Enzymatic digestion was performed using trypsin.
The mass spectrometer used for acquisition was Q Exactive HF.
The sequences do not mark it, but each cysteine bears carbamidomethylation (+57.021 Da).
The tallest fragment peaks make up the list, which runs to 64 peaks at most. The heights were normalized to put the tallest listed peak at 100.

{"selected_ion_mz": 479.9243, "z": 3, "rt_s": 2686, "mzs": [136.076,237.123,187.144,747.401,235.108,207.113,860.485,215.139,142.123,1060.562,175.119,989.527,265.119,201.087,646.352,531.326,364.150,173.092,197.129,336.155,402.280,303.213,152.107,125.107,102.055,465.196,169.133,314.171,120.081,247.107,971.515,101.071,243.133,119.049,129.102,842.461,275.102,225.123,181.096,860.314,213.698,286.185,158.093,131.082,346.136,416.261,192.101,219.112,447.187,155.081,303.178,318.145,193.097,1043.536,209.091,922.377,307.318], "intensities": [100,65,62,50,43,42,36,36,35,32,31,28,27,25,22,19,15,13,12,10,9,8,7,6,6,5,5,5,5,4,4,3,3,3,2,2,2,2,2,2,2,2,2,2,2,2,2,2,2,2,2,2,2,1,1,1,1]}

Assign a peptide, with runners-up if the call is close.
ITYAELTDEVKR
Confidence: very strong, 99%
Other possibilities: n/a

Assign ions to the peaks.
* 136.076 = Imm-Y
* 237.123 = internal TY-CO
* 187.144 = a2
* 747.401 = y6
* 235.108 = internal YA
* 207.113 = internal YA-CO
* 860.485 = y7
* 215.139 = b2
* 1060.562 = y9
* 175.119 = y1
* 989.527 = y8
* 265.119 = internal TY
* 201.087 = internal AE
* 646.352 = y5
* 531.326 = y4
* 364.150 = internal YAE
* 173.092 = internal AE-CO
* 197.129 = b2-H2O
* 336.155 = internal TYA
* 402.280 = y3
* 303.213 = y2
* 102.055 = Imm-E
* 465.196 = internal TYAE
* 314.171 = internal AEL
* 247.107 = internal TY-H2O
* 971.515 = y8-H2O
* 243.133 = internal EL
* 225.123 = internal EL-H2O
* 286.185 = y2-NH3
* 158.093 = y1-NH3
* 318.145 = internal TYA-H2O
* 1043.536 = y9-NH3

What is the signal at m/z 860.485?
m/z 860.485: y7, the last 7 residues (LTDEVKR), charge 1+.

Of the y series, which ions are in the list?
y1, y2, y3, y4, y5, y6, y7, y8 and y9.

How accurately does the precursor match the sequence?
We calculate m/z 479.9243, so the error is 0.0 ppm.